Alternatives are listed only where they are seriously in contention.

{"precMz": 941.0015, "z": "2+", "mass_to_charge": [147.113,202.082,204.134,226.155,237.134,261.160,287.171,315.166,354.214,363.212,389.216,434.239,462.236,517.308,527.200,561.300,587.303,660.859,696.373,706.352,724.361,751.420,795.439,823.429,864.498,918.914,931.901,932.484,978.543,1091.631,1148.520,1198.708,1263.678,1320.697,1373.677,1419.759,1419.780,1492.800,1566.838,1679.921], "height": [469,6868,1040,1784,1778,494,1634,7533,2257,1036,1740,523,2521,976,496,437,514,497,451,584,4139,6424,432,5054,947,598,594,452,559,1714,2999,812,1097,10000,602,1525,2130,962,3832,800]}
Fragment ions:
147.11	y1
202.08	b2
261.16	int. IF
287.17	a3
315.17	b3
363.21	int. PHK
389.22	y4
434.24	a4
462.24	b4
517.31	y5
561.30	b5
660.86	y13^2
751.42	y7
823.43	b16-H2O^2
864.50	y8
932.48	parent-NH3^2
978.54	y9
1091.63	y10
1263.68	y12
1320.70	y13
1419.78	y14
1492.80	b14
1566.84	y15
1679.92	y16
Candidate peptides: {"SNIFVGGDLNLPHKGNAK": "99%"}
Monoisotopic mass: 1879.9904 Da | Intensity explained: 74% | Bond coverage: 12 of 17 | From protein: Microtubule-associated protein Jupiter (NEMVEDRAFT_v1g246076, A7SLR0) | Species: Nematostella vectensis | Observed mass: 1879.988 Da

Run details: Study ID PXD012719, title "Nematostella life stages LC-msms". The sample under study is from Nematostella vectensis. The sample was digested using trypsin. Acquisition instrument: Q Exactive. Peaks come from MaxQuant's processed lists, in which most multiply charged fragments are given as 1+.